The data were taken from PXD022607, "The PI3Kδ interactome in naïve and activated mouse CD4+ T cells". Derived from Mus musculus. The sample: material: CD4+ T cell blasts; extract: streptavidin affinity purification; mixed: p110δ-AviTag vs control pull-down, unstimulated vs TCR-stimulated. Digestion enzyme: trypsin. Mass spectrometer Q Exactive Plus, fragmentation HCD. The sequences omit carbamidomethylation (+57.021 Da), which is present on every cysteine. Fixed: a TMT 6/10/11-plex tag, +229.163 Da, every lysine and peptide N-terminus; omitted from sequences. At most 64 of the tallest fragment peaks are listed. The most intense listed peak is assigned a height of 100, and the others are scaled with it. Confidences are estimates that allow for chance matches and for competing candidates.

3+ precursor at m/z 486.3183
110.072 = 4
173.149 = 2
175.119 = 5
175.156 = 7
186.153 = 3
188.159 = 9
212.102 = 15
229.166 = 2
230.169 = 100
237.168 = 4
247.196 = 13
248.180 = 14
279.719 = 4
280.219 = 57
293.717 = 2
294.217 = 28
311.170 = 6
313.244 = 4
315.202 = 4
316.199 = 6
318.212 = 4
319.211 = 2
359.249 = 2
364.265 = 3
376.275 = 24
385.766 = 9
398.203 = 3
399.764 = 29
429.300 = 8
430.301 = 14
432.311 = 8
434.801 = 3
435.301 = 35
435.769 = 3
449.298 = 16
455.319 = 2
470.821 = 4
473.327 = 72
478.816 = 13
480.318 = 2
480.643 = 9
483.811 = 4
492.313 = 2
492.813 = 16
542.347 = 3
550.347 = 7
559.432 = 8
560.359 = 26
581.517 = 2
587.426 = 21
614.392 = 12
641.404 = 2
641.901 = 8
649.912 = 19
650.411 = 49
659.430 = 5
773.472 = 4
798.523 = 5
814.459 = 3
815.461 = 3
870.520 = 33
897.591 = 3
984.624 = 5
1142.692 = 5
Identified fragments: 376.28 -> y1 +K, 473.33 -> y2 +P, 237.17 -> y2++, 560.36 -> y3 +S, 659.43 -> y4 +V, 773.47 -> y5 +N, 870.52 -> y6 +P, 435.77 -> y6++, 587.43 -> b1 +K, 294.22 -> b1++, 798.52 -> b3 +PN, 399.76 -> b3++, 897.59 -> b4 +V, 449.30 -> b4++, 984.62 -> b5 +S, 492.81 -> b5++, 359.25 -> y1-NH3, 455.32 -> y2-H2O, 542.35 -> y3-H2O, 483.81 -> b5-H2O++, 559.43 -> a1, 480.32 -> p-H2O+++, 480.64 -> p-NH3+++, 212.10 -> PN internal, 311.17 -> PNV internal, 398.20 -> PNVS internal, 230.17 -> tag ion
Sequence: KPNVSPK - 0.99
Calculated monoisotopic mass: 1455.9382 Da
Explained intensity: 56%
Taxon: Mus musculus
Order taken from the database: none